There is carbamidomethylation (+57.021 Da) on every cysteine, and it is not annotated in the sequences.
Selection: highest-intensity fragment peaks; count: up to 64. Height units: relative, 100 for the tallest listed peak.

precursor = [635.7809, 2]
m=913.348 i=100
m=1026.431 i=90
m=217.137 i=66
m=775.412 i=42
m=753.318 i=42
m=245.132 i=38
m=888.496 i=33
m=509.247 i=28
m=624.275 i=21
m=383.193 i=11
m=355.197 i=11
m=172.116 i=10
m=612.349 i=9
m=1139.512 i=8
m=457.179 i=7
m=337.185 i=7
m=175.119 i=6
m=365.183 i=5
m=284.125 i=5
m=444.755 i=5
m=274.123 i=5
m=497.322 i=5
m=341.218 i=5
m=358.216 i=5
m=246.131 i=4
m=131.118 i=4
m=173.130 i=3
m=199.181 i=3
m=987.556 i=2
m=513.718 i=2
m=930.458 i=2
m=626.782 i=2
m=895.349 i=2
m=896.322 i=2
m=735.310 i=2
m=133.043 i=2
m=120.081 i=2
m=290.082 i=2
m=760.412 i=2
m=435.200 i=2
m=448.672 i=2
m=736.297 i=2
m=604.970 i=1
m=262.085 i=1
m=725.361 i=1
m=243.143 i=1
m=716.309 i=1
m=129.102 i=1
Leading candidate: MLLCEDGNYR
Assignment confidence: 99%
Precursor error: -0.7 ppm | Matched intensity: 71% | Bonds covered: 7 of 9 | Precursor neutral mass: 1269.547 Da | Stretches of unproven order: G7-Y9
Explained peaks:
| m/z | ion |
|---|---|
| 133.043 | Imm-C(cam) |
| 175.119 | y(1) |
| 217.137 | a(2) |
| 245.132 | b(2) |
| 262.085 | int CE-CO |
| 274.123 | int LC |
| 290.082 | int CE |
| 358.216 | b(3) |
| 435.200 | y(3)-NH3 |
| 457.179 | y(7)++ |
| 509.247 | y(4) |
| 513.718 | y(8)++ |
| 624.275 | y(5) |
| 626.782 | prec-H2O++ |
| 735.310 | y(6)-H2O |
| 736.297 | y(6)-NH3 |
| 753.318 | y(6) |
| 896.322 | y(7)-NH3 |
| 913.348 | y(7) |
| 1026.431 | y(8) |
| 1139.512 | y(9) |

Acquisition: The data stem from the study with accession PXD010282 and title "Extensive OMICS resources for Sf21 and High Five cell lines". Species in the dataset: Spodoptera frugiperda and Trichoplusia ni. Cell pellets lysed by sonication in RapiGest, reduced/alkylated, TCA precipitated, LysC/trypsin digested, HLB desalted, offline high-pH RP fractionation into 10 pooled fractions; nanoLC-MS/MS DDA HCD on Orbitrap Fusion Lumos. Protein digestion was performed with trypsin. These are deconvoluted peaks, so an ion of higher charge, the precursor included, can appear at its 1+ m/z.